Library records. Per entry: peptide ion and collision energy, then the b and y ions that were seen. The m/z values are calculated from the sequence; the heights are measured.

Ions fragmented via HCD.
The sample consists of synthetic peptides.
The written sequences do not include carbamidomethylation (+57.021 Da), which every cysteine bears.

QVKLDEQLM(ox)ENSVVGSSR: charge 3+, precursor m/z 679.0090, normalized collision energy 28
175.119(35) y1;
228.134(73) b2;
262.151(68) y2;
349.183(72) y3;
356.229(11) b3;
406.204(713) y4;
421.224(115) b7++;
469.313(21) b4;
477.766(130) b8++;
505.273(999) y5;
541.251(86) y10++;
551.284(90) b9++;
584.340(40) b5;
597.793(64) y11++;
604.341(370) y6;
615.805(53) b10++;
672.827(32) b11++;
691.373(439) y7;
713.383(77) b6;
716.343(95) b12++;
726.343(14) y13++;
805.416(428) y8;
841.441(224) b7;
904.446(73) y16++;
934.459(440) y9;
954.525(107) b8;
1081.494(185) y10;
1101.561(33) b9;
1194.578(12) y11;
1230.604(14) b10

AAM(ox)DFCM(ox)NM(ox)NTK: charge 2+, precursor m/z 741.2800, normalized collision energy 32
143.081(367) b2;
147.113(347) y1;
248.160(347) y2;
290.117(381) b3;
362.203(395) y3;
405.144(537) b4;
465.678(139) y7++;
509.239(225) y4;
539.212(165) y8++;
552.212(178) b5;
596.725(26) y9++;
623.282(494) y5;
670.243(221) y10++;
705.761(28) y11++;
712.243(68) b6;
770.317(516) y6;
930.348(999) y7;
1077.416(487) y8;
1192.443(662) y9

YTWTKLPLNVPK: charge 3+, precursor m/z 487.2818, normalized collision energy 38
147.113(161) y1;
244.166(999) y2;
265.118(135) b2;
334.211(129) y6++;
343.234(173) y3;
390.753(10) y7++;
451.198(9) b3;
454.800(16) y8++;
457.277(116) y4;
505.324(23) y9++;
552.245(16) b4;
570.361(90) y5;
598.364(25) y10++;
648.887(10) y11++;
667.414(668) y6;
680.340(5) b5;
780.498(178) y7;
793.424(27) b6;
908.593(87) y8;
1009.640(83) y9

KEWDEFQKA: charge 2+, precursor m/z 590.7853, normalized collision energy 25
218.150(664) y2;
258.145(127) b2;
346.208(117) y3;
418.185(14) b6++;
444.224(142) b3;
462.217(27) y7++;
482.214(20) b7++;
493.277(195) y4;
546.261(126) b8++;
559.251(391) b4;
622.320(320) y5;
688.294(286) b5;
737.346(194) y6;
835.362(466) b6;
923.426(682) y7;
963.421(999) b7;
1052.468(618) y8;
1091.516(18) b8

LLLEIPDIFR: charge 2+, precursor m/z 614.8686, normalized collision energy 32
175.119(86) y1;
227.175(674) b2;
322.187(17) y2;
324.179(53) y5++;
340.259(132) b3;
380.721(36) y6++;
435.271(146) y3;
469.302(228) b4;
550.298(27) y4;
582.386(24) b5;
647.351(999) y5;
760.435(371) y6;
889.478(470) y7;
1002.562(618) y8;
1115.646(44) y9

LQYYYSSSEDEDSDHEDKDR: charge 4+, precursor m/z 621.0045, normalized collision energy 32
175.119(260) y1;
242.150(560) b2;
267.138(7) y4++;
290.146(54) y2;
400.188(164) y6++;
405.213(380) b3;
418.241(228) y3;
454.180(11) y11+++;
457.702(38) y7++;
501.218(243) y8++;
526.205(48) y13+++;
533.268(126) y4;
555.215(8) y14+++;
558.731(286) y9++;
568.277(263) b4;
623.253(365) y10++;
662.310(151) y5;
680.766(999) y11++;
731.340(138) b5;
745.287(445) y12++;
788.803(596) y13++;
799.369(208) y6;
818.372(10) b6;
832.319(420) y14++;
875.835(304) y15++;
905.404(10) b7;
914.396(56) y7;
957.367(189) y16++;
1001.428(95) y8;
1038.899(9) y17++;
1116.455(72) y9;
1245.498(12) y10;
1360.525(12) y11

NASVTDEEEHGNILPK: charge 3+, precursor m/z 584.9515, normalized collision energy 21
147.113(18) y1;
186.087(115) b2;
244.166(68) y2;
273.119(102) b3;
357.250(9) y3;
372.188(104) b4;
389.732(11) y7++;
454.253(9) y8++;
473.235(16) b5;
583.296(38) y10++;
640.810(139) y11++;
641.398(10) y6;
691.333(999) y12++;
740.868(427) y13++;
784.384(506) y14++;
819.902(68) y15++

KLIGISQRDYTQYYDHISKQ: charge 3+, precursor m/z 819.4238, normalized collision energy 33
147.076(999) y1;
242.186(356) b2;
275.171(466) y2;
355.270(322) b3;
362.203(743) y3;
412.292(88) b4;
475.287(199) y4;
506.301(51) b9++;
525.376(95) b5;
612.346(435) y5;
638.356(27) b11++;
702.386(119) b12++;
727.373(112) y6;
783.917(72) b13++;
890.437(99) y7;
922.963(299) b15++;
966.448(146) y15++;
991.492(223) b16++;
1022.990(69) y16++;
1051.500(301) y17++;
1053.500(65) y8;
1091.550(125) b18++;
1108.043(341) y18++;
1155.598(62) b19++;
1164.585(196) y19++;
1275.706(44) b11

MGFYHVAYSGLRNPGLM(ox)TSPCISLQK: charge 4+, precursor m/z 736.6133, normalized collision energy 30
147.113(73) y1;
189.069(17) b2;
275.171(19) y2;
336.138(77) b3;
388.255(49) y3;
423.231(306) y7++;
466.747(43) y8++;
475.287(125) y4;
550.933(45) b15+++;
636.260(107) b5;
637.640(17) b17+++;
671.322(16) b18+++;
691.837(34) b12++;
724.368(11) y13++;
735.328(156) b6;
737.042(107) y20+++;
748.402(123) y6;
748.859(168) b13++;
806.365(80) b7;
825.896(411) b15++;
845.455(999) y7;
882.438(551) b16++;
890.427(36) b24+++;
932.487(116) y8;
955.956(131) b17++;
969.429(39) b8;
1033.535(132) y9;
1049.995(42) b19++

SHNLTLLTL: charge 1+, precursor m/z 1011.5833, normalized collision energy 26
225.098(130) b2;
339.141(202) b3;
452.225(291) b4;
553.273(307) b5;
666.357(714) b6;
779.441(999) b7;
880.489(441) b8